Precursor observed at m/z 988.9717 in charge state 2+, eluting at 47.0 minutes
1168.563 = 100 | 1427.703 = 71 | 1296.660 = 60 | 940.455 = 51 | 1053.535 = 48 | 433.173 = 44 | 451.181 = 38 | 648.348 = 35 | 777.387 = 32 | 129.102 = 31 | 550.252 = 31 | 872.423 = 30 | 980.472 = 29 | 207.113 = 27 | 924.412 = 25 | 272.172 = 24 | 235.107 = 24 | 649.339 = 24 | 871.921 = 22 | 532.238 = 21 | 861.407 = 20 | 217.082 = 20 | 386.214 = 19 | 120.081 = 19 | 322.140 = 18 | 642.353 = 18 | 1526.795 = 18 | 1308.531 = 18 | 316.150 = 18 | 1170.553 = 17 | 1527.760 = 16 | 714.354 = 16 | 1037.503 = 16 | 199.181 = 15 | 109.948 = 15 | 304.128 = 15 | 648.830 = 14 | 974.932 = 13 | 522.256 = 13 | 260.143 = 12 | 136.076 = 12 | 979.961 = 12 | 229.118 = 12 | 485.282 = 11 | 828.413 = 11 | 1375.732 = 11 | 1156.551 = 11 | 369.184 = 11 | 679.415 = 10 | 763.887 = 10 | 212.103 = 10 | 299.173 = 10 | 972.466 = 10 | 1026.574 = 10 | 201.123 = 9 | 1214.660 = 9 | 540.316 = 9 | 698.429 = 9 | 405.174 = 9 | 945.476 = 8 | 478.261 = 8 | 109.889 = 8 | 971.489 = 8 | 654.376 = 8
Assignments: 272.17 y2+ +PR, 386.21 y3+ +N, 485.28 y4+ +V, 648.35 y5+ +Y, 777.39 y6+ +E, 940.46 y7+ +Y, 1053.54 y8+ +L, 1168.56 y9+ +D, 1296.66 y10+ +K, 648.83 y10++, 1427.70 y11+ +M, 714.35 y11++, 763.89 y12++ +V, 828.41 y13++ +E, 871.92 y14++ +S, 235.11 b2+ +SF, 322.14 b3+ +S, 451.18 b4+ +E, 550.25 b5+ +V, 924.41 b8+ +MKD, 1037.50 b9+ +L, 369.18 y3-NH3+, 304.13 b3-H2O+, 433.17 b4-H2O+, 532.24 b5-H2O+, 207.11 a2+, 522.26 a5+, 979.96 p-H2O++, 980.47 p-NH3++, 201.12 EV-CO internal, 212.10 NP internal, 217.08 SE internal, 229.12 EV internal, 260.14 MK internal, 316.15 SEV internal, 120.08 immonium F, 136.08 immonium Y, 872.42 y14++ M+1
Peptide: SFSEVMKDLYEYVNPR, good, 90%
Mods: none; Molecular formula: C89H133N21O28S; Precursor mass error: -3.1 ppm; Matched intensity: 74%; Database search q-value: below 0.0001; Precursor neutral mass: 1975.929 Da; Stretches of unproven order: S1-F2, P15-R16

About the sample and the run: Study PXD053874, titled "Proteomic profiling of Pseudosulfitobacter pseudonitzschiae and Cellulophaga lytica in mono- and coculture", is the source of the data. The study covers Cellulophaga lytica and Pseudosulfitobacter pseudonitzschiae. Recorded for this sample: material: cells from agar colonies; medium: RMAR agar (1.2% agar). For digestion, trypsin was used. Run on Orbitrap Exploris 480, fragmented with HCD.